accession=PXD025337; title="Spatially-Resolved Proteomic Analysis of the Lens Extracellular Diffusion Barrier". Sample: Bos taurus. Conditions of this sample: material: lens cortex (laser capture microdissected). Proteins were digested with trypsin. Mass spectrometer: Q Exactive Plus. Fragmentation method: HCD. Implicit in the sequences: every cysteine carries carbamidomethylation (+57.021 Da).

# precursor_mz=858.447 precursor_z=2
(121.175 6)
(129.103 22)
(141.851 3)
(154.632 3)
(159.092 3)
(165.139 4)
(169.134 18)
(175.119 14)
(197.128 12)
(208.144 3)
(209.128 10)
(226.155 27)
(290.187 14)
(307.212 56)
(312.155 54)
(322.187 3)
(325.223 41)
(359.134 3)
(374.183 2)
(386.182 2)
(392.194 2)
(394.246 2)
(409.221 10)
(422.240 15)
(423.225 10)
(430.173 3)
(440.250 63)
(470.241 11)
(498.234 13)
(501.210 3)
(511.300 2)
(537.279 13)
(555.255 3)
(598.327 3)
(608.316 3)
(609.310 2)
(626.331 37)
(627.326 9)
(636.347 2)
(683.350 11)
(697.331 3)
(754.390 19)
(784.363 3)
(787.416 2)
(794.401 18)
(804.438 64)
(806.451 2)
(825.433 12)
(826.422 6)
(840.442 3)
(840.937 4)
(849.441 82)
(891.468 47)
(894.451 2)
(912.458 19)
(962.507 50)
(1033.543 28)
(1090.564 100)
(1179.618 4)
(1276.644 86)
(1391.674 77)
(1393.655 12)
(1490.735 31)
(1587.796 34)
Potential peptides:
- KPVDWGAASPAVQSFR: 99%
Calculated mass: 1714.8791 Da; Explained intensity: 90%; Cleavages seen: 14 of 15; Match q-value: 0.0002; Stretches of unproven order: P10-A11
Fragment ions: 159.092 is Imm-W; 169.134 is int. PV-CO; 175.119 is y1; 197.128 is int. PV; 208.144 is b2-H2O; 209.128 is b2-NH3; 226.155 is b2; 307.212 is b3-H2O; 312.155 is int. PVD; 322.187 is y2; 325.223 is b3; 359.134 is int. DWG; 386.182 is int. WGAA; 392.194 is y3-NH3; 409.221 is y3; 422.240 is b4-H2O; 423.225 is b4-NH3; 430.173 is int. DWGA; 440.250 is b4; 498.234 is int. PVDW; 537.279 is y4; 555.255 is int. PVDWG; 608.316 is b5-H2O; 609.310 is b5-NH3; 626.331 is b5; 636.347 is y5; 683.350 is b6; 754.390 is b7; 787.416 is y7-NH3; 794.401 is y15^2; 804.438 is y7; 825.433 is b8; 849.441 is precursor-H2O^2; 891.468 is y8; 894.451 is b9-H2O; 912.458 is b9; 962.507 is y9; 1033.543 is y10; 1090.564 is y11; 1179.618 is b12; 1276.644 is y12; 1391.674 is y13; 1490.735 is y14; 1587.796 is y15